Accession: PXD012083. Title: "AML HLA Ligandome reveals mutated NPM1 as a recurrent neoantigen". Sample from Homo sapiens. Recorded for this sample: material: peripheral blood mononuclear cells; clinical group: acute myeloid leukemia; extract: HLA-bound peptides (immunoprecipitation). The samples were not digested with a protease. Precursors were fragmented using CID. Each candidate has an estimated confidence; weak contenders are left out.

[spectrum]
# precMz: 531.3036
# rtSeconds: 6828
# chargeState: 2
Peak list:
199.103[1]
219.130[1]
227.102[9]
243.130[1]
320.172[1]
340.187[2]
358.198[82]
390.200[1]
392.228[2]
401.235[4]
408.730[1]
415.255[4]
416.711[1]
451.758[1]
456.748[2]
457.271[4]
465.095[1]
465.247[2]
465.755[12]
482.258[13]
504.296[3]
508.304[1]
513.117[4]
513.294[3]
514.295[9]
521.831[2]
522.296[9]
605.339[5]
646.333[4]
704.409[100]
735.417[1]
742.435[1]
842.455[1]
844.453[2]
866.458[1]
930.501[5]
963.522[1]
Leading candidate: YRALTVPEL 0.99
Chemical formula: C49H80N12O14; Theoretical neutral mass: 1060.5917 Da; Explained intensity: 81%; Measured neutral mass: 1060.593 Da; Stretches of unproven order: Y1-R2, A3-L4
Ions assigned: internal PE (227.102); y2-H2O (243.130); b2 (320.172); y3-H2O (340.187); y3 (358.198); b7-H2O 2+ (392.228); b7 2+ (401.235); b8-H2O 2+ (456.748); y4 (457.271); b8 2+ (465.755); b4 (504.296); precursor-H2O 2+ (522.296); b5 (605.339); b6 (704.409); y7 (742.435); b8 (930.501)